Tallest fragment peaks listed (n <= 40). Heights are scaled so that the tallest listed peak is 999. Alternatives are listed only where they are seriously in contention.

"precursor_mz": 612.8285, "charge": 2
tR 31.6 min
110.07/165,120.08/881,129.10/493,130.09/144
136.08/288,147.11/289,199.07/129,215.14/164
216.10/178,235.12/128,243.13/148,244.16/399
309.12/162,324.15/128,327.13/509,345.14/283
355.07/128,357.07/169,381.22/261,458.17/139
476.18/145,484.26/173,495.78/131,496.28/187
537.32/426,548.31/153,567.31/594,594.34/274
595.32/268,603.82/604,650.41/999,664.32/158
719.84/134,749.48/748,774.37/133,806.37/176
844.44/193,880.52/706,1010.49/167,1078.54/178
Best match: ESQMVIRPHK - 0.99
Mods: none
Theoretical neutral mass: 1223.6445 Da
Precursor mass error: -1.7 ppm
Backbone bonds with an ion: 7 of 9
Protein match: StAR-related lipid transfer protein 7, mitochondrial (STARD7, Q9NQZ5)
Position in protein: 268-277
Taxon: Homo sapiens
Neutral mass: 1223.642 Da
Residues the ladder does not order: S2-Q3, P8-H9
What each peak is:
110.07/165 "immonium H",120.08/881 "n/a",129.10/493 "y1-H2O",130.09/144 "y1-NH3"
136.08/288 "n/a",147.11/289 "y1",199.07/129 "b2-H2O",215.14/164 "n/a"
216.10/178 "internal-SQ",235.12/128 "internal-PH",243.13/148 "n/a",244.16/399 "n/a"
309.12/162 "n/a",324.15/128 "n/a",327.13/509 "b3-H2O",345.14/283 "b3"
355.07/128 "n/a",357.07/169 "n/a",381.22/261 "y3",458.17/139 "b4-H2O"
476.18/145 "b4",484.26/173 "n/a",495.78/131 "n/a",496.28/187 "n/a"
537.32/426 "y4",548.31/153 "y9++",567.31/594 "n/a",594.34/274 "n/a"
595.32/268 "n/a",603.82/604 "precursor-H2O++",650.41/999 "y5",664.32/158 "n/a"
719.84/134 "n/a",749.48/748 "y6",774.37/133 "n/a",806.37/176 "n/a"
844.44/193 "b7",880.52/706 "y7",1010.49/167 "n/a",1078.54/178 "b9"

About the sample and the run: Species sampled: Homo sapiens. For these spectra the fragmentation method was HCD.